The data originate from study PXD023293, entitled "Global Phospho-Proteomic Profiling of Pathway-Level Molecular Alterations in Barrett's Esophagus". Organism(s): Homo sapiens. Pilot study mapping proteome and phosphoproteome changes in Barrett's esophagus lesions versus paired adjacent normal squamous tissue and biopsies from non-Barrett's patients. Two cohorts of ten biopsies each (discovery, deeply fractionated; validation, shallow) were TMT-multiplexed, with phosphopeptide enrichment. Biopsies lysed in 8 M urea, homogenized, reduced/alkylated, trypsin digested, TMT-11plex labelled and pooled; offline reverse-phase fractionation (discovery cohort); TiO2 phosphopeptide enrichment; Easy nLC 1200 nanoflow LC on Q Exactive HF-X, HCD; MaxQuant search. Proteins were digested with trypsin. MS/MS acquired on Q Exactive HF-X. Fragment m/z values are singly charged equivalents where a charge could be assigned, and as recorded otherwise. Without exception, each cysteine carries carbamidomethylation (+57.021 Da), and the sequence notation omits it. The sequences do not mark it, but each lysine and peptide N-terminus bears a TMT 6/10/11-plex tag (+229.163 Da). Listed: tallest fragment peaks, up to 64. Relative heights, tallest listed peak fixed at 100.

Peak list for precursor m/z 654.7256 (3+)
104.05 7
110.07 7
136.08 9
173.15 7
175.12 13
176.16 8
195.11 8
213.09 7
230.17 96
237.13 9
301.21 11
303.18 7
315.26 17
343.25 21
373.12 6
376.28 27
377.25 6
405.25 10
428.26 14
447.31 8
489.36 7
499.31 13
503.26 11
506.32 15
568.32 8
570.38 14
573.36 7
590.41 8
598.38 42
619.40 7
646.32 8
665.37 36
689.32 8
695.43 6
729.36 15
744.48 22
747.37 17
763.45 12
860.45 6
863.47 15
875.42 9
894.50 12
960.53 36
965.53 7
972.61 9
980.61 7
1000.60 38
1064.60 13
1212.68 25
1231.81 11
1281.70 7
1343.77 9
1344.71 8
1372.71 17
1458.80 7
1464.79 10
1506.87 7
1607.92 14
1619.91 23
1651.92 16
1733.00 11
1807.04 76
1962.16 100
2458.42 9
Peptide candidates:
* IYISGMAPRPSLAK (confidence 0.99)
PTMs: only the fixed ones
Elemental formula: C84[13C]8H154N20[15N]2O22S
Mass error: +0.6 ppm
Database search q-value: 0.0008
Protein's organism: Homo sapiens
Observed mass: 1961.155 Da
Stretches of unproven order: S4-G5, P8-R9, P10-L12
Fragment matches: imm(M) (104.05), imm(Y) (136.08), whole tag (230.17), a1 (315.26), b1 (343.25), y1 (376.28), y2 (447.31), b2 (506.32), b3 (619.40), y5 (744.48), b5 (763.45), b6 (894.50), b7 (965.53), y7-NH3 (980.61), y11 (1343.77), y13 (1619.91), prec (1962.16)